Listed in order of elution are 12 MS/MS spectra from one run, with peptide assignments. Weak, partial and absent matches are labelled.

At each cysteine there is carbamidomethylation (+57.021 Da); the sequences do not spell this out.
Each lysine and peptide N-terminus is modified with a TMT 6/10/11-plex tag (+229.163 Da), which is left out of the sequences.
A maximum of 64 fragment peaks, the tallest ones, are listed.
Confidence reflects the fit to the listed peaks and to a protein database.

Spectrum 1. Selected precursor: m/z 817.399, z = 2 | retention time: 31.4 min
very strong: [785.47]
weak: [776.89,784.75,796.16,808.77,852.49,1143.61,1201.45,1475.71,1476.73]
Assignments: y5 = 852.49, y7 +YQ = 1143.61, b7 = 1201.45
Likeliest peptide: NM(ox)YQCQMGK [probable, 90%]

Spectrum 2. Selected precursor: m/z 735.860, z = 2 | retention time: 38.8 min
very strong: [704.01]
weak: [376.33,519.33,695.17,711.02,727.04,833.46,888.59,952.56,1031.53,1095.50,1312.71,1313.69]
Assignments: y1 +K = 376.33, b2 +CE = 519.33, b4 +WQ = 833.46, b6 +M(ox)D = 1095.50, prec-H2O++ = 727.04
Likeliest peptide: CEWQM(ox)DK [probable, 90%]

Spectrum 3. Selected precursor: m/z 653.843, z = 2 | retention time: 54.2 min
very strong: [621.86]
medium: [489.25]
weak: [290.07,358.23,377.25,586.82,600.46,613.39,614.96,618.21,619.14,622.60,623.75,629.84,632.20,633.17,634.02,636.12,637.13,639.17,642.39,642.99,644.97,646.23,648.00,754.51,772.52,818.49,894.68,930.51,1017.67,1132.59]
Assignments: y3 +WQR = 489.25, b5 = 818.49, prec-H2O++ = 644.97
Likeliest peptide: M(ox)VLNDWQR [probable, 90%]

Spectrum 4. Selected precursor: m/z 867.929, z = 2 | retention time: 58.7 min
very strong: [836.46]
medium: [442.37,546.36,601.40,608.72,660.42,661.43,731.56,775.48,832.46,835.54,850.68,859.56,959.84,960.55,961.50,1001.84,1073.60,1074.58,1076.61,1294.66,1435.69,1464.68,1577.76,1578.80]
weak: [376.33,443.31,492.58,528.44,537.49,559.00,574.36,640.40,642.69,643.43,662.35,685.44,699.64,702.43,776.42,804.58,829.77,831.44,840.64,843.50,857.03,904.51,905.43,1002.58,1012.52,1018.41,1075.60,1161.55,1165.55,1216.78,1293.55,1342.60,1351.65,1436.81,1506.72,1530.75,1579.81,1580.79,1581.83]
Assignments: y4 = 442.37, y7 +GFE = 775.48, y8 +E = 904.51, y10 +QE = 1161.55, b4 = 574.36, b5 +Q = 702.43, b6 +E = 831.44, b7 +E = 960.55, b10 +GFE = 1293.55, b5-NH3 = 685.44, a4 = 546.36, y4 isotope = 443.31
Likeliest peptide: AGSEQEEGFEGLPR [probable, 90%]

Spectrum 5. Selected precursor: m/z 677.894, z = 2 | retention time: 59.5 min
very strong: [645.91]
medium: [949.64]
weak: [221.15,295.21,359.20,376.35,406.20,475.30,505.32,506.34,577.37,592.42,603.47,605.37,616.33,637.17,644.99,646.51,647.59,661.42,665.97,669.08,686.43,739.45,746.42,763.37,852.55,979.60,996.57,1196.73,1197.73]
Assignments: y1 +K = 376.35, y2 +V = 475.30, y3 +Q = 603.47, b3 +EFV = 605.37, a3 = 577.37, prec-H2O++ = 669.08
Likeliest peptide: EFVM(ox)QVK [probable, 90%]

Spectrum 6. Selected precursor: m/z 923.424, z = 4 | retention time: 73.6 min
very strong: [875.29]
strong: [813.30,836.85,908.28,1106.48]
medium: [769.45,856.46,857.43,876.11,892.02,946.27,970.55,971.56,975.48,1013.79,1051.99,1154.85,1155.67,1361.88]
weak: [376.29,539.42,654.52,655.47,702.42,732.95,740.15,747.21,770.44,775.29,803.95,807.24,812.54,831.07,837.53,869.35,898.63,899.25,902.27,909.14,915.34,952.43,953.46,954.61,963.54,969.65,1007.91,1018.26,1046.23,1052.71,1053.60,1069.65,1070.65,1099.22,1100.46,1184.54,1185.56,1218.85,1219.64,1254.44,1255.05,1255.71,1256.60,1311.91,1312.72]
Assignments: y1 +K = 376.29, y2 +Y = 539.42, y3 +D = 654.52, y4 +D = 769.45, y5 +S = 856.46, y6 +N = 970.55, y7 +V = 1069.65, y8 +D = 1184.54, y9 +A = 1255.71, b9 = 1256.60, b11++ +VH = 747.21, b16++ = 1018.26, b18++ +CI = 1154.85, b20+++ +QA = 836.85, b21++ +D = 1311.91, y6-NH3 = 953.46, y3 isotope = 655.47, y6-NH3 isotope = 954.61, y7 isotope = 1070.65, y8 isotope = 1185.56
Likeliest peptide: EEMGNEHISVHPENSDCIQADVNSDDYK [probable, 90%]

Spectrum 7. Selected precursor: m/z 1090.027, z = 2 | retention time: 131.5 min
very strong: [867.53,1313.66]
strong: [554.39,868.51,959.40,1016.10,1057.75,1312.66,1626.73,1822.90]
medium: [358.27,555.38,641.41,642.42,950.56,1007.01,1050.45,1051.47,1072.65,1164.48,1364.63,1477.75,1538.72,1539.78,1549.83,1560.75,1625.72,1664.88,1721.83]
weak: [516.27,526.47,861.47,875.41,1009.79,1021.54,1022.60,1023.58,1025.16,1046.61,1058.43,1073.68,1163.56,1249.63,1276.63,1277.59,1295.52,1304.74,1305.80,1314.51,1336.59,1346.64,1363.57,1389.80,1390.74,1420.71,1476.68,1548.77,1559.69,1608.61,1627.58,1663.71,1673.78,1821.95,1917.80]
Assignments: y5 = 516.27, y8 +DED = 875.41, y13 = 1312.66, y15 +PE = 1538.72, y16 +S = 1625.72, y18 +PV = 1821.95, b1 +Q = 358.27, b3 +PV = 554.39, b4 +S = 641.41, b6 +PE = 867.53, b8 +PG = 1021.54, b11 +PDA = 1304.74, b13 +DE = 1548.77, b14 +D = 1663.71, a3 = 526.47, a11 = 1276.63, b3 isotope = 555.38, b4 isotope = 642.42, b6 isotope = 868.51, b11 isotope = 1305.80
Likeliest peptide: QPVSPEPGPDADEDGPVLM [probable, 90%]

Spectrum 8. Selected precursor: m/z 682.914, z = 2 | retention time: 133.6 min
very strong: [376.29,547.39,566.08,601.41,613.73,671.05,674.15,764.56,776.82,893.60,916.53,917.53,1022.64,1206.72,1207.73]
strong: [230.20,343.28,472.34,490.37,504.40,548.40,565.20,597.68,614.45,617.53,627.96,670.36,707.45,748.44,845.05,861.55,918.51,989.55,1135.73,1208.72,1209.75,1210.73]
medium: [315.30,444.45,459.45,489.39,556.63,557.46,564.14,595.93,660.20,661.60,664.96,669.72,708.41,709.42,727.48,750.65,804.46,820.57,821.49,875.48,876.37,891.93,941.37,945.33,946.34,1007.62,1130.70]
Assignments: y1 +K = 376.29, y2 +Q = 504.40, y3 +L = 617.53, y4 +F = 764.56, y5 +E = 893.60, y6 +E = 1022.64, b1 +L = 343.28, b2 +E = 472.34, b3 +E = 601.41, b4 +F = 748.44, b5 +L = 861.55, b6 +Q = 989.55, y5-H2O = 875.48, a1 = 315.30, a2 = 444.45, prec-H2O++ = 674.15
Likeliest peptide: LEEFLQK [possible, 50%] or IEEFIQK [possible, 50%]
The I/L forms fit the peaks equally well.

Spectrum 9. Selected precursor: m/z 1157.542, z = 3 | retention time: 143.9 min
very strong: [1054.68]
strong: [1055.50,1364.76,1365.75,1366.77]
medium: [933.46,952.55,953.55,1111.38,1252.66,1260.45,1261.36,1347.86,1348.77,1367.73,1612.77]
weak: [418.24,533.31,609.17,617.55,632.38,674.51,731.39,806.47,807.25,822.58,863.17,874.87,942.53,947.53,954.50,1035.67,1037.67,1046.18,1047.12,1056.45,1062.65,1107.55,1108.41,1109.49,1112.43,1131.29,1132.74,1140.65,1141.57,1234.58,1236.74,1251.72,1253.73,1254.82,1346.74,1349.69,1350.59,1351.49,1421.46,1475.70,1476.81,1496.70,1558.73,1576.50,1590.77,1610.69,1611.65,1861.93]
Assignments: y4 = 418.24, y5 +D = 533.31, y6 +V = 632.38, y7 +V = 731.39, y9 +TD = 947.53, y10 +C = 1107.55, y12 +NQ = 1349.69, y13 +M(ox) = 1496.70, y14 +N = 1610.69, y23++ = 1260.45, b6 = 952.55, b9 +PTT = 1251.72, b10 +L = 1364.76, b4-H2O = 674.51, b10-H2O = 1346.74, y12 isotope = 1350.59
Likeliest peptide: YALDEMPTTLPQGTINM(ox)NQCTDVVDGEGR [probable, 90%]

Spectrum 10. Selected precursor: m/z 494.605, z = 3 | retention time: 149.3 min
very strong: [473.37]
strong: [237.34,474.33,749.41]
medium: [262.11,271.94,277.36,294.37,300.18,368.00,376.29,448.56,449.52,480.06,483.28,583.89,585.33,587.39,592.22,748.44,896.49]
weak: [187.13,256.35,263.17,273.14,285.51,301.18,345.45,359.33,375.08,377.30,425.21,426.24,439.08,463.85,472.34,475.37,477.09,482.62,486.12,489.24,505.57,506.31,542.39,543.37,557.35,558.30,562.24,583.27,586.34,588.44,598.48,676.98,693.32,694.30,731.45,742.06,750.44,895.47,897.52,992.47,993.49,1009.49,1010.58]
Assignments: y1 +K = 376.29, y5 = 896.49, y5++ = 448.56, y6 +I = 1009.49, y6++ = 505.57, b2 +EN = 473.37, b2++ = 237.34, b4 +IY = 749.41, b6 +EN = 992.47, y2-H2O = 472.34, y3-NH3 = 587.39, y1 isotope = 377.30, b2 isotope = 474.33, b4 isotope = 750.44, y5 isotope = 897.52
Likeliest peptide: ENIYENNK [probable, 95%]

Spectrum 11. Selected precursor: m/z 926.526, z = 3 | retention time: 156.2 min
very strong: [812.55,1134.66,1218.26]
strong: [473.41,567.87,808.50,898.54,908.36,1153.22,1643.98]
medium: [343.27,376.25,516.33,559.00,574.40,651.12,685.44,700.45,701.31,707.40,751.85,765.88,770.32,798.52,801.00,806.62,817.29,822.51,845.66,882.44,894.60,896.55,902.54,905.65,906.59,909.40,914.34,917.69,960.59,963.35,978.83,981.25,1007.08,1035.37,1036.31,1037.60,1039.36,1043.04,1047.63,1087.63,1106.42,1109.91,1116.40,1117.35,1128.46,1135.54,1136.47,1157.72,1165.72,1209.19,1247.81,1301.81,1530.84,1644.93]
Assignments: y1 +K = 376.25, y2 +P = 473.41, y3 +T = 574.40, y5 +PH = 808.50, y7 +TQ = 1037.60, y9 +LP = 1247.81, y20++ = 1218.26, y20+++ = 812.55, b1 +L = 343.27, b4 +PPY = 700.45, b6 +PY = 960.59, b7 +S = 1047.63, b12 = 1530.84, b12++ = 765.88, b19++ = 1153.22, y20-H2O++ = 1209.19, b10-H2O++ = 651.12, b11-H2O++ = 707.40, y8++ or b8++ = 567.87, y13++ or b13++ = 822.51, y8 or b8 = 1134.66, y13 or b13 = 1643.98, b4 isotope = 701.31
Likeliest peptide: LPPYPYSSPSLVLPTQPHTPK [confident, 99%]

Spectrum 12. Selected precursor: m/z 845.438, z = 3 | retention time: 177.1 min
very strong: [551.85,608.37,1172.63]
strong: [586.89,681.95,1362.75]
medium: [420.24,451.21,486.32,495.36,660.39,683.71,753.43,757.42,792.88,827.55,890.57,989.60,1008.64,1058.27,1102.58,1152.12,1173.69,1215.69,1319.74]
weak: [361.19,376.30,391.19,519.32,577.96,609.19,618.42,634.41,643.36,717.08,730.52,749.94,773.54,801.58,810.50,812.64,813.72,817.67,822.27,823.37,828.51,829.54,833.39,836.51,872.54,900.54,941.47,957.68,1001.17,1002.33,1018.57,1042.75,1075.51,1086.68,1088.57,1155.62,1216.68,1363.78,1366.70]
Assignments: y4 = 420.24, y5 +V = 519.32, y6 +V = 618.42, y8 +SQ = 833.39, y9 +G = 890.57, y10 +Q = 1018.57, y11 +G = 1075.51, y12 +P = 1172.63, y12++ = 586.89, y13 +F = 1319.74, y13++ = 660.39, y14++ +L = 717.08, y15++ +L = 773.54, b1 +M = 361.19, b4 +PGQ = 643.36, b7 +CSV = 989.60, b7++ = 495.36, b8 +L = 1102.58, b8++ = 551.85, b9 +L = 1215.69, b9++ = 608.37, b10 +F = 1362.75, b10++ = 681.95, b11++ +P = 730.52, b17++ = 1008.64, b18++ +V = 1058.27, b19++ +G = 1086.68, b20++ +M = 1152.12, y12-NH3 = 1155.62, y12-H2O++ = 577.96, b12-H2O++ = 749.94, y12 isotope = 1173.69, b9 isotope = 1216.68, b10 isotope = 1363.78
Likeliest peptide: MPGQCSVLLFPGQGSQVVGMGR [confident, 99%]

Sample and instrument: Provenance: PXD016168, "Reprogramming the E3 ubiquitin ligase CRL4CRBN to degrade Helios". The sample under study is from Homo sapiens. Recorded for this sample: run type: fraction series; strain: Jurkat; material: cells; health: T-cell acute lymphoblastic leukemia cell line; time: 4 hours; tmt channels: vehicle (DMSO) x3, ALV1 1 µM, ALV2 1 µM; fraction: 23. Proteolysis: trypsin. Acquired on Orbitrap Fusion Lumos with CID. Fragments were measured at unit resolution, so match them within 0.5 m/z.